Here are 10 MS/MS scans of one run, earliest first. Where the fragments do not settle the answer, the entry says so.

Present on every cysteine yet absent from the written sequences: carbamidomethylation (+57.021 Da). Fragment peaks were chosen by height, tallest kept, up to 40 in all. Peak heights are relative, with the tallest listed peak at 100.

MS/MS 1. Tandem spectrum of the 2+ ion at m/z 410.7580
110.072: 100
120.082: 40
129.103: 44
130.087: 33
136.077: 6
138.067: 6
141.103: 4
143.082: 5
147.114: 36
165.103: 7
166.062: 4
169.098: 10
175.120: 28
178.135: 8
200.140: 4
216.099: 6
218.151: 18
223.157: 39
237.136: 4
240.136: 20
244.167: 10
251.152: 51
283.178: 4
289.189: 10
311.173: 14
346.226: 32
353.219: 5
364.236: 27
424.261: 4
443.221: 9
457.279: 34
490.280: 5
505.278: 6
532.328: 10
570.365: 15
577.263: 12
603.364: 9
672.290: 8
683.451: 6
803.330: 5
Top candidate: HLIPAAAK
Conf.: 0.99
Marked peaks:
mz,ion
147.114,y1
218.151,y2
289.189,y3
457.279,y5
570.365,y6
683.451,y7
251.152,b2
364.236,b3
532.328,b5
603.364,b6
129.103,y1-H2O
130.087,y1-NH3
200.140,y2-H2O
346.226,b3-H2O
223.157,a2
141.103,int PA-CO
143.082,int AA
169.098,int PA
240.136,int PAA
311.173,int PAAA
353.219,int IPAA
110.072,H immonium

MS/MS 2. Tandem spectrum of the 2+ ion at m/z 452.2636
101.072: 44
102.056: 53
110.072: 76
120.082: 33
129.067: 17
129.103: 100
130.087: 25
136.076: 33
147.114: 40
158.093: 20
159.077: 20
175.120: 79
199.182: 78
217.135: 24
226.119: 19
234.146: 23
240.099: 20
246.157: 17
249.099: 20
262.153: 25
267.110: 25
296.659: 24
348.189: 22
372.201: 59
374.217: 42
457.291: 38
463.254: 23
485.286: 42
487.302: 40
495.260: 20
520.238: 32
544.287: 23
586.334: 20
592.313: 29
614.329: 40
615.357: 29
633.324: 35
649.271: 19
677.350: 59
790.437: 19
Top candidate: IIDVTQSK
Conf.: 0.99
Marked peaks:
mz,ion
147.114,y1
234.146,y2
463.254,y4
677.350,y6
790.437,y7
129.103,y1-H2O
130.087,y1-NH3
199.182,a2
101.072,Q immonium

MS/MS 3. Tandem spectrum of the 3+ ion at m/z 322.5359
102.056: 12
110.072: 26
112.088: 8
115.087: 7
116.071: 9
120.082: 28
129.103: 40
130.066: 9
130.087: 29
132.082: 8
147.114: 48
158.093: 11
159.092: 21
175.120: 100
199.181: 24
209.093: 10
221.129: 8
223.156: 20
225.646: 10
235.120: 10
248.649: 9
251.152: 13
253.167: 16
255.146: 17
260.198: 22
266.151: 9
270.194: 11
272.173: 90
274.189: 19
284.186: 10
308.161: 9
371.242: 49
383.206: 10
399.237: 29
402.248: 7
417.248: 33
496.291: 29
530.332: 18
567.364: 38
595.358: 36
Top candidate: LREPVVPR
Conf.: 0.99
Marked peaks:
mz,ion
175.120,y1
272.173,y2
371.242,y3
567.364,y5
284.186,y5++
270.194,b2
399.237,b3
496.291,b4
248.649,b4++
595.358,b5
158.093,y1-NH3
255.146,y2-NH3
253.167,b2-NH3
383.206,int REP
102.056,E immonium
112.088,R-NH3 immonium

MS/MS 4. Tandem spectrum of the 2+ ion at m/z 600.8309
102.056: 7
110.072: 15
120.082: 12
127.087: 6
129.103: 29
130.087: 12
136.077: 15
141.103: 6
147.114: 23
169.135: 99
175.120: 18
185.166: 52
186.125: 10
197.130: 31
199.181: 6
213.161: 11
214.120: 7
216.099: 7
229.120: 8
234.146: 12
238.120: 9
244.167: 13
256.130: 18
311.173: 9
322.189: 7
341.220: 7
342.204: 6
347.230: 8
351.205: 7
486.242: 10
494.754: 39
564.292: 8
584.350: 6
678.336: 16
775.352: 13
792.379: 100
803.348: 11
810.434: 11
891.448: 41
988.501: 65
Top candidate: LVPVNNNQFR
Conf.: 0.99
Marked peaks:
mz,ion
175.120,y1
322.189,y2
564.292,y4
678.336,y5
792.379,y6
891.448,y7
988.501,y8
494.754,y8++
213.161,b2
775.352,y6-NH3
486.242,y8-NH3++
185.166,a2
169.135,int VP-CO
186.125,int VN-CO
197.130,int VP
214.120,int VN
311.173,int PVN
120.082,F immonium

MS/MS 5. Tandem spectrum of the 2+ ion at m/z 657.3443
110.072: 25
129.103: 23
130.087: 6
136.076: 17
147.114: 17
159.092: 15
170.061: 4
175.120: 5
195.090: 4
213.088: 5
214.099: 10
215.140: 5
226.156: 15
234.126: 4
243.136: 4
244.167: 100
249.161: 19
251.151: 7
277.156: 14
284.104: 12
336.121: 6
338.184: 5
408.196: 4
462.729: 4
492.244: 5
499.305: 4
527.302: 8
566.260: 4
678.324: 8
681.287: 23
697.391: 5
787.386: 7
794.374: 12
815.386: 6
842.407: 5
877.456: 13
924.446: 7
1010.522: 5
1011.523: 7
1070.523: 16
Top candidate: YIIHGEEIDPK
Conf.: 0.99
Marked peaks:
mz,ion
147.114,y1
244.167,y2
787.386,y7
924.446,y8
462.729,y8++
277.156,b2
527.302,b4
842.407,b7
1070.523,b9
129.103,y1-H2O
130.087,y1-NH3
226.156,y2-H2O
249.161,a2
499.305,a4
195.090,int HG
213.088,int DP
215.140,int EI-CO
243.136,int EI
251.151,int IH
110.072,H immonium
136.076,Y immonium

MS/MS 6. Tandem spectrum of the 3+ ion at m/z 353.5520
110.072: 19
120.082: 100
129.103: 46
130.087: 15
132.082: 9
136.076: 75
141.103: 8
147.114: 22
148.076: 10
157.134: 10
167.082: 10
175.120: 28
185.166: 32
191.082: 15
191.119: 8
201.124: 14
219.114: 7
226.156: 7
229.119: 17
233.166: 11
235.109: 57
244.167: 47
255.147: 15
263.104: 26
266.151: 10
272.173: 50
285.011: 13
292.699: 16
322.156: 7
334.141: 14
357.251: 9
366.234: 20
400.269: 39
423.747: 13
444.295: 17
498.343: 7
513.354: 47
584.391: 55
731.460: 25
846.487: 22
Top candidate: VIDFAIKPR
Conf.: 0.99
Marked peaks:
mz,ion
175.120,y1
272.173,y2
400.269,y3
513.354,y4
584.391,y5
292.699,y5++
731.460,y6
366.234,y6++
846.487,y7
423.747,y7++
255.147,y2-NH3
185.166,a2
191.119,int FA-CO
201.124,int ID-CO
219.114,int FA
226.156,int KP
229.119,int ID
235.109,int DF-CO
263.104,int DF
334.141,int DFA
120.082,F immonium

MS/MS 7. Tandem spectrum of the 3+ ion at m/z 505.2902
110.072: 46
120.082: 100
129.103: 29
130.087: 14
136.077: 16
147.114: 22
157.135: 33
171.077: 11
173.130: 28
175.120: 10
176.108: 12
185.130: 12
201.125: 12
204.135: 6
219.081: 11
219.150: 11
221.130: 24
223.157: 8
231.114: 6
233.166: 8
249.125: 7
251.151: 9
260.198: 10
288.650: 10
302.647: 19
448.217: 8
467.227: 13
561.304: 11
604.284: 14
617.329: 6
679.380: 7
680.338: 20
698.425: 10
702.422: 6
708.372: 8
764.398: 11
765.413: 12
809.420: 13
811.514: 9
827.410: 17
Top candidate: HLTDHVLGPNGLLK
Conf.: 0.99
Marked peaks:
mz,ion
147.114,y1
260.198,y2
698.425,y7
811.514,y8
251.151,b2
467.227,b4
604.284,b5
302.647,b5++
129.103,y1-H2O
130.087,y1-NH3
223.157,a2
110.072,H immonium
Further peaks fit a co-eluting peptide: SLTFIDSAR, charge 2, m/z 505.27; its peaks: y1 175.120, b2 201.125, y4 448.217, y5 561.304, y6 708.372, y7 809.420

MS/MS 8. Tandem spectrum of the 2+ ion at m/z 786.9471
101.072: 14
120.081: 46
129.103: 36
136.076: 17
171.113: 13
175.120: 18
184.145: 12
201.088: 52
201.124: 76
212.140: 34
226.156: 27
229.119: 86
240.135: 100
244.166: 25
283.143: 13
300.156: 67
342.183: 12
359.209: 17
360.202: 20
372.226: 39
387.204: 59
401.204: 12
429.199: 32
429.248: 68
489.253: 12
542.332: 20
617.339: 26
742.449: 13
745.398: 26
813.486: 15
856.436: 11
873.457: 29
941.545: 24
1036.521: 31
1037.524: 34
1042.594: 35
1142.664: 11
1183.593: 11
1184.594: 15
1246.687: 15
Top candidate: TPKPELQLFQFPK
Conf.: 0.60
Alternatives: another sequence or form (prob. 0.40)
Marked peaks:
mz,ion
244.166,y2
1246.687,y10
129.103,y1-H2O
226.156,y2-H2O
171.113,a2
101.072,Q immonium
120.081,F immonium
Further peaks fit a co-eluting peptide: DLAEVTGAASLIGPGAK, charge 2, m/z 785.43; its peaks: b2 229.119, b3 300.156, y4 372.226, b4 429.199, y5 429.248, y6 542.332, y8 742.449, y9 813.486, y11 941.545, y12 1042.594

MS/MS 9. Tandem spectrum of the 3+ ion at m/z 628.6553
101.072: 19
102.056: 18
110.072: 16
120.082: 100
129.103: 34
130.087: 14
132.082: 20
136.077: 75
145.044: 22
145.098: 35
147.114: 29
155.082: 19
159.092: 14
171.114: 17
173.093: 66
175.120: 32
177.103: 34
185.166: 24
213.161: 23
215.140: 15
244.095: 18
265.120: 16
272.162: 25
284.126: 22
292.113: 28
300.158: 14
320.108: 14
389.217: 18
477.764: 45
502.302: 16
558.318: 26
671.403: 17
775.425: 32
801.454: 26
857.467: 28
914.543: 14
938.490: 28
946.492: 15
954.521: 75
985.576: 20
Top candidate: AGDQCLATLPGEIFVHR
Conf.: 0.90
Marked peaks:
mz,ion
175.120,y1
558.318,y4
671.403,y5
857.467,y7
954.521,y8
477.764,y8++
244.095,b3
101.072,a2
284.126,int PGE
300.158,int GEI
102.056,E immonium
110.072,H immonium
120.082,F immonium
Further peaks fit a co-eluting peptide: TAVALDAILNQK, charge 2, m/z 628.87; its peaks: y1 147.114, b2 173.093, b3 272.162, y3 389.217, y4 502.302, y7 801.454, y9 985.576

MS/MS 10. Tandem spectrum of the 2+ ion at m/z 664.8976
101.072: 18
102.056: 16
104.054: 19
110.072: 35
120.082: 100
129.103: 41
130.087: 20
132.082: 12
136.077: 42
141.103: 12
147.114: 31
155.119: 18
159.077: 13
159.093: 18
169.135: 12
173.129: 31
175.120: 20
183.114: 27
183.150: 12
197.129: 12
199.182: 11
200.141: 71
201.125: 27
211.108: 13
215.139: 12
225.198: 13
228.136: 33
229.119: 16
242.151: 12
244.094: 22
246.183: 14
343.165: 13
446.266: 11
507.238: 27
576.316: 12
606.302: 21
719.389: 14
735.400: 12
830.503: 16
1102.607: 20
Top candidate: LSNALLQLLESK
Conf.: 0.90
Marked peaks:
mz,ion
147.114,y1
830.503,y7
201.125,b2
129.103,y1-H2O
130.087,y1-NH3
183.114,b2-H2O
173.129,a2
101.072,Q immonium
102.056,E immonium

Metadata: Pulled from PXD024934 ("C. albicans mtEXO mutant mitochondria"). The sample was sourced from Candida albicans. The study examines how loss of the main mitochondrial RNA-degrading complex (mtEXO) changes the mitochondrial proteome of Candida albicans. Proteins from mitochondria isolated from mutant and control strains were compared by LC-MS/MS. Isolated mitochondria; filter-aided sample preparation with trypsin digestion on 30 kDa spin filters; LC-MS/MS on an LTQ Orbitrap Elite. Conditions of this sample: material: isolated mitochondria; extract: FASP trypsin digest. Protease for the digest: trypsin. Measured on LTQ Orbitrap Elite (HCD).